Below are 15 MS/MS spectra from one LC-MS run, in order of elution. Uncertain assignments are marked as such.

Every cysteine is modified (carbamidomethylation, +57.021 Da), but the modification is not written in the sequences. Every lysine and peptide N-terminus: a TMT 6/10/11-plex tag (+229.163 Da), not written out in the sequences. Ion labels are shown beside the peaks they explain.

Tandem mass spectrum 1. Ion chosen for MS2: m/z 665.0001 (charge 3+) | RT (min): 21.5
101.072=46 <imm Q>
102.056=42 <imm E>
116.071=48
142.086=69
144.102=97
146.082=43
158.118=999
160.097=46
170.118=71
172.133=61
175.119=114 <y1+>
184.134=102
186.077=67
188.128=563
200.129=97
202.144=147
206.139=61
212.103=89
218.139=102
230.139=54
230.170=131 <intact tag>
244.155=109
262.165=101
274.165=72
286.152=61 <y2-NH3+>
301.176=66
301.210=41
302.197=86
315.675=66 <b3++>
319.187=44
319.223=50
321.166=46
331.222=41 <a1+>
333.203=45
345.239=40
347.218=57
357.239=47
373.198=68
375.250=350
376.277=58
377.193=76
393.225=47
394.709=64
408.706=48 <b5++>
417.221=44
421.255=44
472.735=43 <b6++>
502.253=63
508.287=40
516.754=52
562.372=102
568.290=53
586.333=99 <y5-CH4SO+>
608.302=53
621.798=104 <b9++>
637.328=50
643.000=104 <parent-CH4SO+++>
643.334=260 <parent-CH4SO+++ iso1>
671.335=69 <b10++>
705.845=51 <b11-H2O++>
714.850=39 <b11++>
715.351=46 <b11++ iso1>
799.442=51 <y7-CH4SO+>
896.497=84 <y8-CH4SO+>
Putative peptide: ERDGEQSPNVSLM[Oxidation]QR at M+2, 0.50

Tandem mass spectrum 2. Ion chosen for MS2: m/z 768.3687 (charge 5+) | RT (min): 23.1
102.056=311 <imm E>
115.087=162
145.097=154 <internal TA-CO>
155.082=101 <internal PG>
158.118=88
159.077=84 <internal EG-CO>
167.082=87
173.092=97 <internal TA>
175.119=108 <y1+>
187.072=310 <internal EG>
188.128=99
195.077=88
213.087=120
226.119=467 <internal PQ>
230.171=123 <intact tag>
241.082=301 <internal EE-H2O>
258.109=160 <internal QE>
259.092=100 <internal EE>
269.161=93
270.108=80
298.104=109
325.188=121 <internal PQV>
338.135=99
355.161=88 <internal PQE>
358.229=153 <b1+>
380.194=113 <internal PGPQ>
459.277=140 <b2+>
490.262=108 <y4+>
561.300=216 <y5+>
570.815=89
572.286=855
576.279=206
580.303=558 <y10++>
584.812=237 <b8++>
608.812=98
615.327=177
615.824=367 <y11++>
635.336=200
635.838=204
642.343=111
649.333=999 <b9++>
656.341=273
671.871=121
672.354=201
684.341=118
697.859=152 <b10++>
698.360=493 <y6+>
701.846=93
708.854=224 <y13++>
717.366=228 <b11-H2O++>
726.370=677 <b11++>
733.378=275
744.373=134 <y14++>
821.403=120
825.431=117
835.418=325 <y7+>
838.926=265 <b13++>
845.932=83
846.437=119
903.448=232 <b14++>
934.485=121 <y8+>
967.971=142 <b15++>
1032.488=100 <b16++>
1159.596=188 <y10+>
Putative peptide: QTPERPTEEPGPQEEEGETAGEAPQVHHAATE[Methyl]R, 0.85
Mods: methylation on E32
Calculated monoisotopic mass: 3836.8041 Da
Share of listed intensity explained: 66%
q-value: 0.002
Protein's organism: Mus musculus
Residues whose order the peaks leave open: P3-E8, P12-Q13, G17-T19, G21-E22, P24-Q25, A30-E32

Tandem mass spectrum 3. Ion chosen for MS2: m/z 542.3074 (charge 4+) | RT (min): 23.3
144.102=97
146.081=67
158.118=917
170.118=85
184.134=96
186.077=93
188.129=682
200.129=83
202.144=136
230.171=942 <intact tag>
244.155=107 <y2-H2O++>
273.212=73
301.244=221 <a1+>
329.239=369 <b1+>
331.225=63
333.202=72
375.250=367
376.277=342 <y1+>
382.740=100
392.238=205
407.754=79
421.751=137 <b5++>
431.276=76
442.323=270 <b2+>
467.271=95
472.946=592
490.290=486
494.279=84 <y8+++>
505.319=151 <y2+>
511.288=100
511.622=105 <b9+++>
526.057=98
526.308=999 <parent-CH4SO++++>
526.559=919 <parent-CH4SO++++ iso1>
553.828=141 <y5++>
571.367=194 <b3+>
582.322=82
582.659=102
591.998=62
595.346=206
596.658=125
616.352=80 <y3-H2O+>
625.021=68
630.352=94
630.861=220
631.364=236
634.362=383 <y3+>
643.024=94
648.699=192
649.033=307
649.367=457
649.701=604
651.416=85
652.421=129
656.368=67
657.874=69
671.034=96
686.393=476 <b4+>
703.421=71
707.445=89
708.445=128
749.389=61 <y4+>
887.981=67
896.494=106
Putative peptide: VIEN[Deamidated]RAM[Oxidation]KDEEK, 0.99
Mods: deamidation on N4 and oxidation on M7
Calculated monoisotopic mass: 2165.1971 Da
Share of listed intensity explained: 42%
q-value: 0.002
Residues whose order the peaks leave open: A6-M7

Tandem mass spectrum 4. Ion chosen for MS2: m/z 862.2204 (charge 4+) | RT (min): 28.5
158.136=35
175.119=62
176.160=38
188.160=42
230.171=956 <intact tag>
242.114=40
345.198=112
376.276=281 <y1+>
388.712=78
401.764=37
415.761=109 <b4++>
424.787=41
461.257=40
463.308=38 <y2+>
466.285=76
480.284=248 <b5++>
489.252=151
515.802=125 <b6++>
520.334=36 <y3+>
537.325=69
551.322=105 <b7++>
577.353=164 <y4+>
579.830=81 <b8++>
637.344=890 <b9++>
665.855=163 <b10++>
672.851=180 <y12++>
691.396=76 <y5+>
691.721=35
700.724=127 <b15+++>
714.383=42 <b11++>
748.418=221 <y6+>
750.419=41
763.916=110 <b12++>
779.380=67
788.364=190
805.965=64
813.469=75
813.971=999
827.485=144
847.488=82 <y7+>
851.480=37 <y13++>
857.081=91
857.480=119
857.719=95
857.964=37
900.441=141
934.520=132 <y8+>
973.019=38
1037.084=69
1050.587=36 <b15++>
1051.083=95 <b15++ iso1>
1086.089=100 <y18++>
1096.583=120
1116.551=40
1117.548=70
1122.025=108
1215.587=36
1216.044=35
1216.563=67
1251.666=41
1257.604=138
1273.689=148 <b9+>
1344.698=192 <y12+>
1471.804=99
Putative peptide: GGKEEAAGDGPVSEKPPSESVGNGGSK at M+2, 0.99
Mods: only the fixed ones
Calculated monoisotopic mass: 3442.8351 Da
Share of listed intensity explained: 56%
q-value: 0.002
Protein's organism: Mus musculus
Residues whose order the peaks leave open: G1-E4, S13-E14, P16-E19

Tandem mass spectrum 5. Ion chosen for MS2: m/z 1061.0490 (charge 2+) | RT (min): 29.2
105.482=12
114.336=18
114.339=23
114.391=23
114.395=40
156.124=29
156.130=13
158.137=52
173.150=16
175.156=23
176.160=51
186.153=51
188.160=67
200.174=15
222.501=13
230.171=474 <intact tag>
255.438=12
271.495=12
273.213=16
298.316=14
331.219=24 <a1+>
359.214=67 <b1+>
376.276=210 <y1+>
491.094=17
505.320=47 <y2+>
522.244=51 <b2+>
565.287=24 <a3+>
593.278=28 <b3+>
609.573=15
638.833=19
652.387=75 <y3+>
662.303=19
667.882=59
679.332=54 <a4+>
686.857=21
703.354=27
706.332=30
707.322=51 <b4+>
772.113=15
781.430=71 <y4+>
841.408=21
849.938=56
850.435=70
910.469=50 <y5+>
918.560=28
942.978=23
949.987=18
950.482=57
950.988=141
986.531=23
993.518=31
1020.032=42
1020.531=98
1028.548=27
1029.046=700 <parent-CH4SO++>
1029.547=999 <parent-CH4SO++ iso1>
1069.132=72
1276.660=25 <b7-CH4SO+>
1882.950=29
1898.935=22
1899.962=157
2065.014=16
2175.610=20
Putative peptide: EM[Dioxidation]ANM[Oxidation]KEEFEK, 0.90
Mods: dioxidation on M2 and oxidation on M5
Calculated monoisotopic mass: 2120.0738 Da
Share of listed intensity explained: 64%
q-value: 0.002
Protein's organism: Mus musculus
Residues whose order the peaks leave open: M5-K6

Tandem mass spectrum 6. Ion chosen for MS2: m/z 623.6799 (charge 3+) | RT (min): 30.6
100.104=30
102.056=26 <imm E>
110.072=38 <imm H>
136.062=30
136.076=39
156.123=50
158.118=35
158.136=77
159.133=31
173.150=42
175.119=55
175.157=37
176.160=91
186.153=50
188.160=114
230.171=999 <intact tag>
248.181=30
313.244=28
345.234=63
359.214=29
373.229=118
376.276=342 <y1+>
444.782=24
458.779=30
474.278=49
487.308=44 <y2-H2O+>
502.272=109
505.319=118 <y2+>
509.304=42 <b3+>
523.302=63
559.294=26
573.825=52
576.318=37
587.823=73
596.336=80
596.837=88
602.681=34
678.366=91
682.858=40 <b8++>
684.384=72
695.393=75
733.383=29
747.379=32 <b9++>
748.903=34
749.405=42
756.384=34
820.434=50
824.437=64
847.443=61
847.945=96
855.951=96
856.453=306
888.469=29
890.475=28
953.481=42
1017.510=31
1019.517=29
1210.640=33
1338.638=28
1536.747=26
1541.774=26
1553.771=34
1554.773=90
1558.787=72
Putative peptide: AAHESKMIEK, carrying a calcium ion in place of two protons (+37.947 Da) at an undetermined site, 0.40

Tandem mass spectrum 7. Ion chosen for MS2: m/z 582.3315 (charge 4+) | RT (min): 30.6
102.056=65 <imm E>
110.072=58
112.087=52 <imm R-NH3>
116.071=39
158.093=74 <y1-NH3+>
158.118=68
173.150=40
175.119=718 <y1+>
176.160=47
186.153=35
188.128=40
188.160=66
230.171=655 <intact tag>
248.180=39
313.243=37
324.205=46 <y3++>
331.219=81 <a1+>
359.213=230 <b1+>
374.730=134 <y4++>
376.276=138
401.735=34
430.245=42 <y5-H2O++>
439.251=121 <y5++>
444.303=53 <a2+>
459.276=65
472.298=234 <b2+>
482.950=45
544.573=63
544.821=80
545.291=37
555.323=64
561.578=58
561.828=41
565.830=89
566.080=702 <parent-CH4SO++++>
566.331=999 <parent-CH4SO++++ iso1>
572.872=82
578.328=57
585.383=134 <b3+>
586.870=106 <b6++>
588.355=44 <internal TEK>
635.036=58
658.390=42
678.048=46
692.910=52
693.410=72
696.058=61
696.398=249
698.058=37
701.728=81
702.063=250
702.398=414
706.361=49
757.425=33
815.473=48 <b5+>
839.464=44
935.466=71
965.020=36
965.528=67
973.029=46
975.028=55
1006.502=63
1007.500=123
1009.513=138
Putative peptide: ELITEKM[Oxidation]EETKDR at M+1, 0.99
Mods: oxidation on M7
Calculated monoisotopic mass: 2324.2866 Da
Share of listed intensity explained: 57%
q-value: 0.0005
Protein's organism: Mus musculus
Residues whose order the peaks leave open: T4-E5, M7-E8, K11-D12

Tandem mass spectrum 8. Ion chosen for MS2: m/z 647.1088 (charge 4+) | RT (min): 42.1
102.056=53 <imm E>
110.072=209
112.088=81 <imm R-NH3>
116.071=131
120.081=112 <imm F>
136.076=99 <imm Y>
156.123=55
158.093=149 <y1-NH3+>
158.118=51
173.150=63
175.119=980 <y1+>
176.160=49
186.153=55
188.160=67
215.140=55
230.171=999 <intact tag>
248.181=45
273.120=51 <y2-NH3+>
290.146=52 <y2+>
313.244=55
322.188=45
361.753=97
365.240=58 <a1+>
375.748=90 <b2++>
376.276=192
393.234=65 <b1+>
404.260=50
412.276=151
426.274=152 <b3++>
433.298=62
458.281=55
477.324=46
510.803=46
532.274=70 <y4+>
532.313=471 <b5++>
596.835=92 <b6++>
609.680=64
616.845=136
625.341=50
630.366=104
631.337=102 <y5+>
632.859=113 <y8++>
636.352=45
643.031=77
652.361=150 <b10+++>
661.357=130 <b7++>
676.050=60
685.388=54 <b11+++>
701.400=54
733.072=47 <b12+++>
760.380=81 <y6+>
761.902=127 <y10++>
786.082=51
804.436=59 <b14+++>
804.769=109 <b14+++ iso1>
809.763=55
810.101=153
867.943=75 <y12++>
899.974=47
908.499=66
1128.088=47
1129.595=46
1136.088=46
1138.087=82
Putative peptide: YKTPDEEFKEVE[Methyl]VDR, 0.85
Mods: methylation on E12
Calculated monoisotopic mass: 2584.3993 Da
Share of listed intensity explained: 63%
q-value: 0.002
Protein's organism: Mus musculus
Residues whose order the peaks leave open: P4-D5, F8-K9

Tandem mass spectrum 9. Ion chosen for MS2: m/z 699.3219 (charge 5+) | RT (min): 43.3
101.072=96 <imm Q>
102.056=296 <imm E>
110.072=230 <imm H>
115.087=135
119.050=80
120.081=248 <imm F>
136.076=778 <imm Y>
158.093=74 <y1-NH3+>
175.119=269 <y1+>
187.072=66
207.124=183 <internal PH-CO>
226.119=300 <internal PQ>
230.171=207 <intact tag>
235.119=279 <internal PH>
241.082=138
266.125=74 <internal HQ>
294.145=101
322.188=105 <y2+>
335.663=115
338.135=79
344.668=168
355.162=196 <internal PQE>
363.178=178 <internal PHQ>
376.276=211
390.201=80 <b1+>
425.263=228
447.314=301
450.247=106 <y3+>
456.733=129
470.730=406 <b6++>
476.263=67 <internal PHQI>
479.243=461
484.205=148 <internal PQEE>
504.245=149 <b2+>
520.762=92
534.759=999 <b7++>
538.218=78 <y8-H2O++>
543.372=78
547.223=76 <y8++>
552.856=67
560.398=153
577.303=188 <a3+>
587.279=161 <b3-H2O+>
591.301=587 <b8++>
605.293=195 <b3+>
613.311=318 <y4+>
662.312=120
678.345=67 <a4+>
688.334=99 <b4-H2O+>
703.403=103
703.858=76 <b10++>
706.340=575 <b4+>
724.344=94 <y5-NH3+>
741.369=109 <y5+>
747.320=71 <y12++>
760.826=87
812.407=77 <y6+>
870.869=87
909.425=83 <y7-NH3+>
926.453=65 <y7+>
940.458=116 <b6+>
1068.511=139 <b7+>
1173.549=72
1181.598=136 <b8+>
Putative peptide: CNTTPHQIPQEEYTATGLEENAQYQFR + a potassium ion in place of a proton (+37.956 Da) (site open), 0.90
Protein's organism: Mus musculus

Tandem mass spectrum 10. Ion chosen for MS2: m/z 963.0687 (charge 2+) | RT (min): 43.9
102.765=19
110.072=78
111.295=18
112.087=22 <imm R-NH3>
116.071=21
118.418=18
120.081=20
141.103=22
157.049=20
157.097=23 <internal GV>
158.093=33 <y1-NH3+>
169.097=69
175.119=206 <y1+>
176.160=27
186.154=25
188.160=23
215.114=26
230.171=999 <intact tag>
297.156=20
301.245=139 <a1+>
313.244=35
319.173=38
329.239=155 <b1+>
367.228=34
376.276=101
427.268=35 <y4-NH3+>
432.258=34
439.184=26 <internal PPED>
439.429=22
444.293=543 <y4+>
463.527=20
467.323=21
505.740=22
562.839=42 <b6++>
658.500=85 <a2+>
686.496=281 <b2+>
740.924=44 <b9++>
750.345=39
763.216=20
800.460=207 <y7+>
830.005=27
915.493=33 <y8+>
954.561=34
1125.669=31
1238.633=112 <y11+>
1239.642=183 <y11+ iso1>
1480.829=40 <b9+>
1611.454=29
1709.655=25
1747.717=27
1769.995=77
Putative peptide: VKPPEDLQDLGVR at M+1, 0.99
Mods: only the fixed ones
Calculated monoisotopic mass: 1923.1195 Da
Share of listed intensity explained: 75%
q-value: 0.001
Residues whose order the peaks leave open: P3-E5, L7-D9, L10-V12

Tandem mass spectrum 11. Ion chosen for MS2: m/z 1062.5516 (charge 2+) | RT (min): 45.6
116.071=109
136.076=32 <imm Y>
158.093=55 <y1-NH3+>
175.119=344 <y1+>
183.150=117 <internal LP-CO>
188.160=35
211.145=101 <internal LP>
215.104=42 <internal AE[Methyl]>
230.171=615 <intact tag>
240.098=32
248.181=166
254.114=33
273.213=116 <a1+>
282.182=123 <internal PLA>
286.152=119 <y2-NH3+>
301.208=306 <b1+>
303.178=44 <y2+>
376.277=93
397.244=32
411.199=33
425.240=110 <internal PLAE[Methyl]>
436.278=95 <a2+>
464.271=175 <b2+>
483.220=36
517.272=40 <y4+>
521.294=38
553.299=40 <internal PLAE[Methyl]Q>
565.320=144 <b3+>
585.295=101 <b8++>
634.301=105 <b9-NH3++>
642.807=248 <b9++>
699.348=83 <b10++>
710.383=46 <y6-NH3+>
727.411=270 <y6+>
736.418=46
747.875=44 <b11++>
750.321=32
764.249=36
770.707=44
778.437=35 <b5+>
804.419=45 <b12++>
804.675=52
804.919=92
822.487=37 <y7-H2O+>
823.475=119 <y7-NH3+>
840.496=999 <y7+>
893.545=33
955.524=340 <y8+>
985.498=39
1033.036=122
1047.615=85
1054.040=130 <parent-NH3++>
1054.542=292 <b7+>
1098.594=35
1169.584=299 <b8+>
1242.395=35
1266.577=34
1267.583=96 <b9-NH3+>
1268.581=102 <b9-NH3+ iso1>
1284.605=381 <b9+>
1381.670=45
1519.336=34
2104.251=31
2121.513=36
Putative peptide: AYTGREFDDLPLAE[Methyl]QR, 0.90
Mods: methylation on E14
Calculated monoisotopic mass: 2123.0850 Da
Share of listed intensity explained: 82%
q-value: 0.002
Protein's organism: Mus musculus
Residues whose order the peaks leave open: G4-R5, E6-F7, A13-E14

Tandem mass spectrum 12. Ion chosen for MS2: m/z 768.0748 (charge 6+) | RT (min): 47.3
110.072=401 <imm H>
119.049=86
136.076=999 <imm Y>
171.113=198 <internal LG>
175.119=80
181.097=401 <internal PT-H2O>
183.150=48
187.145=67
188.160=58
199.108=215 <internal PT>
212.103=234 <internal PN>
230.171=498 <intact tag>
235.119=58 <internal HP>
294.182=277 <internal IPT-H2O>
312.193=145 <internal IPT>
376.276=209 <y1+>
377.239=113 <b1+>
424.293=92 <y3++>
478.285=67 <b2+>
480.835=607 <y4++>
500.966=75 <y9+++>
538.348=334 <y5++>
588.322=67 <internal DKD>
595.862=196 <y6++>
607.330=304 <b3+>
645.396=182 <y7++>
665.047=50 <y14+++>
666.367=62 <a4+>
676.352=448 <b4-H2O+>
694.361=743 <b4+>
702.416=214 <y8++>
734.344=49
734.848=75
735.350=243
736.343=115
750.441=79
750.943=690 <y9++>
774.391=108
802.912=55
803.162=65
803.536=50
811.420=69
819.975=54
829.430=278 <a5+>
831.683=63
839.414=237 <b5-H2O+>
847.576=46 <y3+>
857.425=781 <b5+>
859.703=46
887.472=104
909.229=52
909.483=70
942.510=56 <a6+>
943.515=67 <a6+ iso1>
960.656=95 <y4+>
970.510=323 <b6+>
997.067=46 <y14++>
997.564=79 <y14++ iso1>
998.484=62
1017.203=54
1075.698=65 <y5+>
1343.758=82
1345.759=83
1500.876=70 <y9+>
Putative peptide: FTESYIPTIICSHEDKDDLGANHPNVDDINKK at M+1, 0.90
Mods: only the fixed ones
Calculated monoisotopic mass: 4601.3883 Da
Share of listed intensity explained: 84%
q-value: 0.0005
Protein's organism: Mus musculus
Residues whose order the peaks leave open: P7-D18, L19-H23, N30-K31

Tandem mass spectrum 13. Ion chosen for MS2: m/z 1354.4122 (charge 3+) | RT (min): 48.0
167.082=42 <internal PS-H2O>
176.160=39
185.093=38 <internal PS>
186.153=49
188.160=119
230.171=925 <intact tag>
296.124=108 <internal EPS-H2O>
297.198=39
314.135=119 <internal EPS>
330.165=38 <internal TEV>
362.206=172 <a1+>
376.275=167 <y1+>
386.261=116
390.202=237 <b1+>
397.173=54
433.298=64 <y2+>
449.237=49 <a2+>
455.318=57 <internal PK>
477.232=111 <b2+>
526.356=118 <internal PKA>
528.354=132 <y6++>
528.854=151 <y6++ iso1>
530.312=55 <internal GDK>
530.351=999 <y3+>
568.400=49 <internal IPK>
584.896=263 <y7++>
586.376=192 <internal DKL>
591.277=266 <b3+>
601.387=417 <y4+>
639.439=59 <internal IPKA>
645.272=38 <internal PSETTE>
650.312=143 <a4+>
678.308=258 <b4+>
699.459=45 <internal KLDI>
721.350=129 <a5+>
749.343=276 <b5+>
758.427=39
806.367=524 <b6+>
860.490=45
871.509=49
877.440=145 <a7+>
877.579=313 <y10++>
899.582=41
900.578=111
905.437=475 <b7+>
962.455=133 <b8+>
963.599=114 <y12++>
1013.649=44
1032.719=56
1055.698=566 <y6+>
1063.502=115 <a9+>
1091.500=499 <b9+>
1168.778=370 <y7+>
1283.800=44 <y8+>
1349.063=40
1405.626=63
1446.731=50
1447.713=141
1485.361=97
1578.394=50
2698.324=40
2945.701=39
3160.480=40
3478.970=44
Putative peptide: CSNSAGVGEPSETTEVTVVGDKLDIPKAPGK at M+2, 0.99
Mods: only the fixed ones
Calculated monoisotopic mass: 4058.2017 Da
Share of listed intensity explained: 87%
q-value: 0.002
Protein's organism: Mus musculus
Residues whose order the peaks leave open: P10-V19, G20-D21, K22-L23, P26-K27

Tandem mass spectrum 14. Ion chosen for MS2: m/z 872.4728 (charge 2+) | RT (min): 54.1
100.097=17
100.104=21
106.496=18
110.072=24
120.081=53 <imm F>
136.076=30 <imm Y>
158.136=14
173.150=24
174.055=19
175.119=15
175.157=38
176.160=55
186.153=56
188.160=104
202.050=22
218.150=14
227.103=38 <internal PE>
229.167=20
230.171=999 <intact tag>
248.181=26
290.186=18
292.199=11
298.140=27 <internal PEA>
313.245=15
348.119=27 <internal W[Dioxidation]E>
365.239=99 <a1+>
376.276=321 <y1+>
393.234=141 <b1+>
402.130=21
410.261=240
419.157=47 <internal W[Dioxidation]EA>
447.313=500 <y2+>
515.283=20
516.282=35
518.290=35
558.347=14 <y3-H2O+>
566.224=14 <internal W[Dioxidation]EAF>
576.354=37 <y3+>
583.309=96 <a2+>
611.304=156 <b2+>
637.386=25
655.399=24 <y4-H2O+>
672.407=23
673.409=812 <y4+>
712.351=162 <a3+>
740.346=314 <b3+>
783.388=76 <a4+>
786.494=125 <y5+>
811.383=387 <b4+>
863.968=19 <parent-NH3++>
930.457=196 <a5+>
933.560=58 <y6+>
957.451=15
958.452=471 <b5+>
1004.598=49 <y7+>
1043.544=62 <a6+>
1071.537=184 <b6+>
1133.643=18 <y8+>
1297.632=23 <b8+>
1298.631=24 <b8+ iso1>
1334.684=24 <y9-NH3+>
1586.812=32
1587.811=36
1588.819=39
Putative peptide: YW[Dioxidation]EAFLPEAK, 0.90
Mods: dioxidation on W2
Calculated monoisotopic mass: 1742.9285 Da
Share of listed intensity explained: 84%
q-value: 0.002
Residues whose order the peaks leave open: none

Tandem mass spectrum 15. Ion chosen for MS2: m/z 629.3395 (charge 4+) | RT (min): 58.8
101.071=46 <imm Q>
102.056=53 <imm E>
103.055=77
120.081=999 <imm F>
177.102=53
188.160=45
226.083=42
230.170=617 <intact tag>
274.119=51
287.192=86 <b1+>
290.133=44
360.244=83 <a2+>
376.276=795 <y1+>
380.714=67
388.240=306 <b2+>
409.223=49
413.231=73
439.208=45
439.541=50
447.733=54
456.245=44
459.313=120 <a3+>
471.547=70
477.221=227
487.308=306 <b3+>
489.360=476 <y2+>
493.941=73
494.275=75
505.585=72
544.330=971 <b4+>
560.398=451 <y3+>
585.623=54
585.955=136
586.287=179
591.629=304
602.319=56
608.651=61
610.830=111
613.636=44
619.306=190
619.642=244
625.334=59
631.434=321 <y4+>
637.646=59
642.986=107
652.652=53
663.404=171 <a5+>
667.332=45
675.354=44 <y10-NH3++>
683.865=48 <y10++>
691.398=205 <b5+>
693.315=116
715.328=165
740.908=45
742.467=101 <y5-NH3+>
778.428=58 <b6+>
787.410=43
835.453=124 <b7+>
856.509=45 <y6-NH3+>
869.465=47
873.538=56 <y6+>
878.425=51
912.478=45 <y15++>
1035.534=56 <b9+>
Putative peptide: GTVGFSGAELENLVNQAALK plus a calcium ion in place of two protons (+37.947 Da), site not determined, 0.90
Protein's organism: Mus musculus

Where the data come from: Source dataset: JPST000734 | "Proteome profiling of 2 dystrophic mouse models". The sample under study is from Mus musculus. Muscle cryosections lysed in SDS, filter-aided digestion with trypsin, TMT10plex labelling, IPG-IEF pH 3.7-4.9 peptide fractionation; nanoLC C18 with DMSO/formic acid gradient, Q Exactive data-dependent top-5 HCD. Proteolysis: trypsin. Peptides were fragmented with HCD and the spectra were recorded on Q Exactive.